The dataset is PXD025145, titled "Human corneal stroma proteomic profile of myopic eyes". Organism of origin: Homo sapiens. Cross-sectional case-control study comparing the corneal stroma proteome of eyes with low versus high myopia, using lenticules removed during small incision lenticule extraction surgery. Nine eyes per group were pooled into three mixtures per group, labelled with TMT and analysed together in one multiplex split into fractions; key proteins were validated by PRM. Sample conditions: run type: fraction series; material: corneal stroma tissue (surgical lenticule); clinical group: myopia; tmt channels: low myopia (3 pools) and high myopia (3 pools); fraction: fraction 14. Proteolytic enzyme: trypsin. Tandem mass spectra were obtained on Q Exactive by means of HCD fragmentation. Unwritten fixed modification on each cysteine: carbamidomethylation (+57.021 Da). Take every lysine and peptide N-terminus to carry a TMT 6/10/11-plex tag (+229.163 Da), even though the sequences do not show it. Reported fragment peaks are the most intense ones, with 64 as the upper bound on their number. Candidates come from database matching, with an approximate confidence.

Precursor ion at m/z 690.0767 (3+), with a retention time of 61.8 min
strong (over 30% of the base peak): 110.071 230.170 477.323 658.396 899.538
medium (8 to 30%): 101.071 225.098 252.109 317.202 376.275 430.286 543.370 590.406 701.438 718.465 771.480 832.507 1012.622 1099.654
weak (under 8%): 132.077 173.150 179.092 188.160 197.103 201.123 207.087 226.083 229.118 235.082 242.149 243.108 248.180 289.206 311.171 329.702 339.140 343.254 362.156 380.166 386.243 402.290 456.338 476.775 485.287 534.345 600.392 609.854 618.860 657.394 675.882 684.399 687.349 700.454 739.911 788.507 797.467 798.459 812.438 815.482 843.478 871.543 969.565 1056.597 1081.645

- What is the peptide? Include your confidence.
  - SILDLQLSHNQLTK - 0.99

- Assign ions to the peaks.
  101.071: Imm-Q; 110.071: Imm-H; 197.103: internal-SH-28; 201.123: internal-LS; 207.087: internal-SH-18; 225.098: internal-SH; 229.118: internal-LD; 230.170: whole tag; 242.149: internal-LQ; 243.108: internal-NQ; 252.109: internal-HN; 289.206: a1; 317.202: b1; 339.140: internal-SHN; 376.275: y1; 380.166: internal-HNQ; 402.290: a2; 430.286: b2; 476.775: y6-17^2+; 477.323: y2; 485.287: y6^2+; 543.370: b3; 590.406: y3; 609.854: b9-18^2+; 618.860: b9^2+; 658.396: b4; 675.882: b10^2+; 684.399: prec-17^3+; 700.454: y4-18; 701.438: y4-17; 718.465: y4; 739.911: b11^2+; 771.480: b5; 815.482: y5-17; 832.507: y5; 871.543: a6; 899.538: b6; 969.565: y6; 1012.622: b7; 1056.597: y7; 1081.645: b8-18; 1099.654: b8